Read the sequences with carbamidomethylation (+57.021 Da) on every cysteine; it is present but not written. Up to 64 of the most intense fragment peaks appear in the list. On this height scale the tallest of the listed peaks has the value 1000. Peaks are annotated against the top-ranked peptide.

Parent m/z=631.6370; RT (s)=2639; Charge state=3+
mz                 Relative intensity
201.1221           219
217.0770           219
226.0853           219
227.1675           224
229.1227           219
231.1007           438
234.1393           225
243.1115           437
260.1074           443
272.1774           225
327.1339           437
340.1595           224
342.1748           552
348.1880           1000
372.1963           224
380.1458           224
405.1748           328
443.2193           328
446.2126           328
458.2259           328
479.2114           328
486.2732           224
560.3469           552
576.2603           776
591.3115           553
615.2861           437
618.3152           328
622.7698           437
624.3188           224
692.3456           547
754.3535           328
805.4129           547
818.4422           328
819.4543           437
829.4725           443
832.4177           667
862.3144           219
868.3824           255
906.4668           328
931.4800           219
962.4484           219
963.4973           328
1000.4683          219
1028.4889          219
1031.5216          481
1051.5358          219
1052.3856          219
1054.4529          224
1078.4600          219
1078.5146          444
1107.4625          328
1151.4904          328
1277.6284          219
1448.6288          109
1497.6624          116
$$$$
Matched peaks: 348.1880 (y3), 560.3469 (y5), 819.4543 (y7), 906.4668 (y8), 963.4973 (y9), 1078.5146 (y10), 243.1115 (b2), 342.1748 (b3), 443.2193 (b4), 226.0853 (b2-NH3)
Proposed sequence: NQVTATAEDGSMQVINSK [0.99]
Calculated monoisotopic mass: 1891.8946 Da | Precursor mass error: -2.8 ppm | Intensity explained: 24% | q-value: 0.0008

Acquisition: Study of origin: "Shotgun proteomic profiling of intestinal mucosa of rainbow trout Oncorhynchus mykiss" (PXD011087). In terms of species, the sample is from Oncorhynchus mykiss. Sample details: material: posterior intestinal mucosa; treatment: mock exposure (sterile tryptic soya broth); time: 3 days post exposure; extract: FASP tryptic digest. Proteolysis: trypsin. Spectrometer: TripleTOF 5600.